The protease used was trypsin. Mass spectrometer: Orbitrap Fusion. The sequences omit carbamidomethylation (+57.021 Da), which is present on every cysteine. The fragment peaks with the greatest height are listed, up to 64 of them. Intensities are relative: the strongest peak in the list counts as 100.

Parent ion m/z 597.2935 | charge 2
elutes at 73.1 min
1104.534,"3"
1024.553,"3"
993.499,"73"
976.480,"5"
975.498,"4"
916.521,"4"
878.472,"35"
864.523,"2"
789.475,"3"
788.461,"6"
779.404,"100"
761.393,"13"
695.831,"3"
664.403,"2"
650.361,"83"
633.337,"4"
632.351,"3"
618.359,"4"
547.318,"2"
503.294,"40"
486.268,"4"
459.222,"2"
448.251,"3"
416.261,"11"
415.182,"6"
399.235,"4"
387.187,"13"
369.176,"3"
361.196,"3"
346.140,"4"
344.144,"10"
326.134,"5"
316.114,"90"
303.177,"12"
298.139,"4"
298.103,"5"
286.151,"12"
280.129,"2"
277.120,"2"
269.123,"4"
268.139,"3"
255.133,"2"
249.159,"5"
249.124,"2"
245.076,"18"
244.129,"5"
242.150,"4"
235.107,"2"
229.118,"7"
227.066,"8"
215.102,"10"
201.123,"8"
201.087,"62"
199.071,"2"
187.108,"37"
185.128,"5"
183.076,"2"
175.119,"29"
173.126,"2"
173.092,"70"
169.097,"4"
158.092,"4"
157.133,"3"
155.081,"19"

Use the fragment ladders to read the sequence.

Charge 2+ and m/z 597.2935 put the neutral mass of the precursor at 1192.572 Da.

From a start of water plus a proton (19.018), the y ions read from the C-terminal end:
y1 175.119: +156.101 = R
y2 303.177: +128.058 = Q
y3 416.261: +113.084 = L/I
y4 503.294: +87.033 = S
y5 650.361: +147.067 = F
y6 779.404: +129.043 = E
y7 878.472: +99.068 = V
y8 993.499: +115.027 = D
What remains between the final y ion and the whole peptide (MH+)? 200.08 = perhaps A + E (order unknown)

From the N-terminus, the b series, with one proton (1.007) as its origin:
b2 201.087: +200.080 = perhaps A + E (order unknown)
b3 316.114: +115.027 = D
b4 415.182: +99.068 = V

From these steps alone: [gap 200.080]DVEFSLQR. Mass does not tell L from I, so L stands for either.

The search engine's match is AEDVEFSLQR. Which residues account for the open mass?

- AE: calculated 200.080, observed 200.080
Its calculated mass is 1192.572 Da, and the precursor gives 1192.572.

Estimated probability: 0.99
Assignments: 175.119 = y1+, 303.177 = y2+, 416.261 = y3+, 503.294 = y4+, 650.361 = y5+, 779.404 = y6+, 878.472 = y7+, 993.499 = y8+, 201.087 = b2+, 316.114 = b3+, 415.182 = b4+, 158.092 = y1-NH3+, 286.151 = y2-NH3+, 399.235 = y3-NH3+, 486.268 = y4-NH3+, 632.351 = y5-H2O+, 633.337 = y5-NH3+, 761.393 = y6-H2O+, 976.480 = y8-NH3+, 1104.534 = y9-H2O+, 183.076 = b2-H2O+, 298.103 = b3-H2O+, 173.092 = a2+, 387.187 = a4+, 187.108 = internal-DV-CO, 201.123 = internal-SL, 215.102 = internal-DV, 227.066 = internal-ED-H2O, 229.118 = internal-VE, 235.107 = internal-FS, 242.150 = internal-LQ, 245.076 = internal-ED, 249.124 = internal-EF-CO, 277.120 = internal-EF, 326.134 = internal-EDV-H2O, 344.144 = internal-EDV